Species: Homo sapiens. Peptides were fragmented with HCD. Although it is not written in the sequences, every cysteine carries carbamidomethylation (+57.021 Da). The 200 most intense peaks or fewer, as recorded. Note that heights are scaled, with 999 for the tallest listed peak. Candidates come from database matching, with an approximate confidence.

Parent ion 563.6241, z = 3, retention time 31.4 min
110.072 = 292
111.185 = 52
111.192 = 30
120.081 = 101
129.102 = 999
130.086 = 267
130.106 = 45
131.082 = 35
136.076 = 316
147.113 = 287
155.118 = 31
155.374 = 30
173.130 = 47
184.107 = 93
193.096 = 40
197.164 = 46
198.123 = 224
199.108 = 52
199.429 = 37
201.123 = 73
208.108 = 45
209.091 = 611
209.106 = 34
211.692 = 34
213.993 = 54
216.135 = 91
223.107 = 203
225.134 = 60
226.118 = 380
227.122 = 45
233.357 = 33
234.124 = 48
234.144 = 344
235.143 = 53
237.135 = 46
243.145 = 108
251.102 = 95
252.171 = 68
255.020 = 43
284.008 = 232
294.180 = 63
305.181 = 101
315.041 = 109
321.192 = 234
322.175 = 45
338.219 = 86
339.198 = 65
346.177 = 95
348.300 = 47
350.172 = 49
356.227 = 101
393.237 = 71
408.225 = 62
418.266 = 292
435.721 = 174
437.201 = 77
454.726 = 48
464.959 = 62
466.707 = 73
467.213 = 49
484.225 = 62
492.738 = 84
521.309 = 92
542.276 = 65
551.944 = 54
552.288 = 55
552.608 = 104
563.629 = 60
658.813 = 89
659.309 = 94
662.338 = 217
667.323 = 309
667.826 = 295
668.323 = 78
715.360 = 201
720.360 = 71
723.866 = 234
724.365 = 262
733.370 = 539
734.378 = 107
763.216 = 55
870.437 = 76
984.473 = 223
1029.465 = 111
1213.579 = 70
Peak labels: 147.113 y1 +K | 234.144 y2 +S | 305.181 y3 +A | 418.266 y4 +L | 662.338 y6 +ED | 733.370 y7 +A | 870.437 y8 +H | 435.721 y8 2+ | 984.473 y9 +N | 492.738 y9 2+ | 542.276 y10 2+ +V | 667.323 y12 2+ +SY | 723.866 y13 2+ +L | 243.145 b2 +NK | 356.227 b3 +L | 129.102 y1-H2O | 130.086 y1-NH3 | 216.135 y2-H2O | 201.123 y4-NH3 2+ | 715.360 y7-H2O | 484.225 y9-NH3 2+ | 658.813 y12-NH3 2+ | 225.134 b2-H2O | 226.118 b2-NH3 | 338.219 b3-H2O | 339.198 b3-NH3 | 563.629 prec 3+ | 223.107 internal SY-CO | 251.102 internal SY | 350.172 internal SYV | 110.072 imm(H) | 136.076 imm(Y) | 130.106 y1-H2O 13C | 227.122 b2-NH3 13C | 659.309 y12-NH3 2+ 13C | 667.826 y12 2+ 13C | 668.323 y12 2+ 13C2 | 724.365 y13 2+ 13C | 734.378 y7 13C
Proposed peptide: NKLSYVNHAEDLASK
Probability correct: 99%
PTMs: none
Chemical formula: C73H117N21O25
Monoisotopic mass: 1687.8529 Da
Cleavages seen: 11 of 14
Species: Homo sapiens
Neutral mass: 1687.850 Da